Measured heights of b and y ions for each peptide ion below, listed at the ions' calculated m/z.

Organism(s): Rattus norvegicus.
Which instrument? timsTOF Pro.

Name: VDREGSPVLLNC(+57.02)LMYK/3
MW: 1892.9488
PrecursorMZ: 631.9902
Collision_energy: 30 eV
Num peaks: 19
310.18 49 y2
371.18 73 b7^2
371.20 67 b3
420.71 49 b8^2
441.22 76 y3
471.23 9 y7^2
477.26 80 b9^2
527.77 85 y8^2
533.80 100 b10^2
644.30 72 b6
714.33 84 y5
727.38 52 b13^2
741.35 62 b7
828.37 52 y6
840.42 71 b8
840.43 52 y14^2
941.46 49 y7
953.51 35 b9
1054.54 50 y8

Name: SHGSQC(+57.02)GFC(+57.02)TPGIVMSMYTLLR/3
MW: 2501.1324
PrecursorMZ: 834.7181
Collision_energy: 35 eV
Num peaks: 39
282.12 18 b3
357.63 29 b7^2
398.72 30 y6^2
401.29 25 y3
431.17 34 b8^2
497.21 37 b5
502.33 22 y4
507.76 22 y8^2
511.18 38 b9^2
557.29 33 y9^2
561.71 30 b10^2
610.23 20 b11^2
613.84 15 y10^2
638.75 60 b12^2
657.24 16 b6
665.40 60 y5
690.87 51 y12^2
695.29 100 b13^2
714.26 19 b7
741.40 40 y13^2
744.82 72 b14^2
796.44 43 y6
810.34 34 b15^2
821.41 16 y14^2
861.33 30 b8
883.47 95 y7
1000.91 15 b18^2
1014.51 60 y8
1021.36 29 b9
1051.43 19 b19^2
1113.58 39 y9
1122.41 45 b10
1226.66 17 y10
1276.48 3 b12
1283.69 12 y11
1380.74 24 y12
1389.57 7 b13
1488.64 17 b14
1619.68 9 b15

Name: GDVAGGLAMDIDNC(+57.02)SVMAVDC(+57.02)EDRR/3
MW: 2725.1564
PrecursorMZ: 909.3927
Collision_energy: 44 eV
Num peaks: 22
272.12 62 b3
331.22 71 y2
343.16 41 b4
400.18 68 b5
457.20 27 b6
475.21 35 y7^2
570.29 35 b7
576.25 43 y9^2
641.33 44 b8
806.34 100 y13^2
850.35 22 y6
863.85 63 y14^2
887.39 14 b10
920.39 36 y15^2
977.91 63 y16^2
1043.43 80 y17^2
1078.95 81 y18^2
1135.49 56 y19^2
1164.00 54 y20^2
1192.51 48 y21^2
1228.03 56 y22^2
1229.55 29 b13

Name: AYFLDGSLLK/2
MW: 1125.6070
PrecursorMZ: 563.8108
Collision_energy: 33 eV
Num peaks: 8
235.11 37 b2
373.28 36 y3
460.31 52 y4
517.33 7 y5
632.36 100 y6
745.45 30 y7
892.51 80 y8
1055.58 25 y9

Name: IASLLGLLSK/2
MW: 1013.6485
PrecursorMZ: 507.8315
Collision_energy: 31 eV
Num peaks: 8
347.23 50 y3
460.31 54 y4
517.33 33 y5
630.42 45 y6
668.43 29 b7
743.50 18 y7
830.53 100 y8
901.57 48 y9

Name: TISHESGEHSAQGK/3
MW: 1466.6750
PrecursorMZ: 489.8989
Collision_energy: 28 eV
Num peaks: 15
403.23 17 y4
490.26 12 y5
515.23 89 y10^2
568.27 56 b5
583.76 84 y11^2
627.28 82 y12^2
627.32 42 y6
632.78 67 b12^2
661.29 78 b13^2
683.82 100 y13^2
712.33 40 b7
813.38 31 y8
841.37 46 b8
900.42 63 y9
1029.46 41 y10

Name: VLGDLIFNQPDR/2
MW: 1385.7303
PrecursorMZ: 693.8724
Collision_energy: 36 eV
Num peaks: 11
385.21 100 b4
387.20 81 y3
498.29 47 b5
515.26 44 y4
611.38 48 b6
629.30 38 y5
776.37 59 y6
889.45 63 y7
1002.54 34 y8
1117.56 26 y9
1174.59 62 y10

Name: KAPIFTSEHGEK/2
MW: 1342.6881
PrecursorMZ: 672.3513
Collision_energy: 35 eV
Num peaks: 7
297.19 88 b3
470.24 100 y4
686.31 55 y6
787.36 34 y7
934.43 91 y8
1144.56 41 y10
1197.59 21 b11

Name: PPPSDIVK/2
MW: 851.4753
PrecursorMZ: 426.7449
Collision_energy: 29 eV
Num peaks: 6
474.29 100 y4
494.22 88 b5
607.31 44 b6
658.38 69 y6
706.38 68 b7
755.43 83 y7

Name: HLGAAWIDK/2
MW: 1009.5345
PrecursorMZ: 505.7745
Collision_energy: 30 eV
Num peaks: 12
251.15 36 b2
262.14 62 y2
308.17 100 b3
450.25 76 b5
561.30 26 y4
632.34 98 y5
636.33 11 b6
703.38 51 y6
749.41 11 b7
760.40 49 y7
864.44 21 b8
873.48 66 y8

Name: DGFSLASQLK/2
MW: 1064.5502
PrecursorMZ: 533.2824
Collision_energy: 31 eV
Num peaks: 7
388.26 40 y3
475.29 64 y4
520.24 50 b5
546.32 68 y5
591.28 55 b6
659.41 52 y6
746.44 100 y7

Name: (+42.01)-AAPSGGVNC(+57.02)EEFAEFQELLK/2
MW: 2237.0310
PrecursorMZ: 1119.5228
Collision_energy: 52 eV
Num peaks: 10
260.20 100 y2
373.28 69 y3
483.22 51 b6
502.32 97 y4
630.38 59 y5
777.45 57 y6
906.49 46 y7
977.53 61 y8
1124.60 46 y9
1656.76 9 y13

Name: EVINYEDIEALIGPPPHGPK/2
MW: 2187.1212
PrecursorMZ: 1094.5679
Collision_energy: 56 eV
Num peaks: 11
619.31 100 b5
632.35 53 y6
729.40 99 y7
748.35 68 b6
786.43 75 y8
863.38 79 b7
899.51 28 y9
1083.63 89 y11
1176.54 41 b10
1212.67 28 y12
1440.78 65 y14

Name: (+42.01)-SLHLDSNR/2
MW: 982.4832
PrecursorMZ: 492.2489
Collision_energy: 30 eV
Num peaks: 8
376.19 72 y3
380.19 90 b3
491.22 40 y4
493.28 100 b4
604.30 98 y5
608.30 47 b5
741.36 84 y6
854.45 79 y7